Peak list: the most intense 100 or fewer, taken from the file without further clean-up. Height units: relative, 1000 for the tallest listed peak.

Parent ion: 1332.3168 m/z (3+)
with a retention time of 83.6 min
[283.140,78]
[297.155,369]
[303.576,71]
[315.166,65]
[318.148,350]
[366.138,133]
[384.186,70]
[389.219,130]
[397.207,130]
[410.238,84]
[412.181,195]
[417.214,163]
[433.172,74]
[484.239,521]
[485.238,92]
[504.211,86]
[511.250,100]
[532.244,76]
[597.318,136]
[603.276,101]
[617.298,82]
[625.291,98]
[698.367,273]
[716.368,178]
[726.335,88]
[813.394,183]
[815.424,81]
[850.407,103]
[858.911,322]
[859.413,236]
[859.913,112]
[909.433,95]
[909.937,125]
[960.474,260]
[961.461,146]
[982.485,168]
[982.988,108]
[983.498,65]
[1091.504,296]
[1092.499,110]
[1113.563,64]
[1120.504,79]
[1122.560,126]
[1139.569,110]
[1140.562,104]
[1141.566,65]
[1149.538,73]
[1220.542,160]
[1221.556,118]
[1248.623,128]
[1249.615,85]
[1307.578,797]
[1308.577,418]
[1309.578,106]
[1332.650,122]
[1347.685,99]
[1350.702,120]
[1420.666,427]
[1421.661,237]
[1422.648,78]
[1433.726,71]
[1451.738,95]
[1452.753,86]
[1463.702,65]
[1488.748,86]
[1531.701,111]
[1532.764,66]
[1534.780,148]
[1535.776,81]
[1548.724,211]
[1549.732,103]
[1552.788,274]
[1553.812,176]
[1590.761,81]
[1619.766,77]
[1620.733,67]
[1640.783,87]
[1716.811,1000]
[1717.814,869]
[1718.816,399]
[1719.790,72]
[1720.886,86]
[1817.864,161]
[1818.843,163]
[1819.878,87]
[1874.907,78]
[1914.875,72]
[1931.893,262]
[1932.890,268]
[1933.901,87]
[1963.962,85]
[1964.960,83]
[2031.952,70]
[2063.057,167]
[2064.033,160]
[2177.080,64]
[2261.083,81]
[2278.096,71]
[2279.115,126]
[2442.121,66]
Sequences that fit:
- VM[+15.9949]AVDALVTSHPLTTPANEVNTPAQISEMFDTISYSK isolated at M+1 - 85%
Modified residues: oxidation on M2; Elemental formula: C174H277N43O60S2; Share of listed intensity explained: 81%; Cleavages seen: 26 of 36; Measured neutral mass: 3993.929 Da (M+1 peak)
Fragment assignments:
283.14 → int. PAN
297.16 → int. PAQ
315.17 → int. VNT
318.15 → b3+
384.19 → int. TPAN
389.22 → a4+
397.21 → y3+
410.24 → int. PAQI
412.18 → int. PANE
417.21 → b4+
433.17 → int. M[+15.9949]AVD
484.24 → y4+
511.25 → int. PANEV
532.24 → b5+
597.32 → y5+
603.28 → b6+
625.29 → int. PANEVN
698.37 → y6+
716.37 → b7+
813.39 → y7+
815.42 → b8+
850.41 → y15-NH3++
858.91 → y15++
859.41 → y15++ 13C
859.91 → y15++ 13C2
909.43 → y16++
909.94 → y16++ 13C
960.47 → y8+
982.49 → b19++
982.99 → b19++ 13C
983.50 → b19++ 13C2
1091.50 → y9+
1092.50 → y9+ 13C
1122.56 → b11-H2O+
1139.57 → b22++
1220.54 → y10+
1307.58 → y11+
1308.58 → y11+ 13C
1309.58 → y11+ 13C2
1350.70 → b13+
1420.67 → y12+
1421.66 → y12+ 13C
1433.73 → b14-H2O+
1451.74 → b14+
1452.75 → b14+ 13C
1531.70 → y13-NH3+
1534.78 → b15-H2O+
1535.78 → b15-H2O+ 13C
1548.72 → y13+
1549.73 → y13+ 13C
1552.79 → b15+
1619.77 → y14+
1716.81 → y15+
1717.81 → y15+ 13C
1718.82 → y15+ 13C2
1720.89 → b17+
1817.86 → y16+
1931.89 → y17+
1932.89 → y17+ 13C
1933.90 → y17+ 13C2
1963.96 → b19+
1964.96 → b19+ 13C
2063.06 → b20+
2177.08 → b21+
2261.08 → b22-NH3+
2278.10 → b22+
2279.12 → b22+ 13C
2442.12 → y22+

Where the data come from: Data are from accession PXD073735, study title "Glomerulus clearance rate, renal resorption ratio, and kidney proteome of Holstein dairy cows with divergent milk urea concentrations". In terms of species, the sample is from Bos taurus. Experimental condition: strain: German Holstein; material: kidney cortex and medulla; medium: total mixed ration, 15% crude protein. Protein cleavage by trypsin. The data come from Q Exactive HF.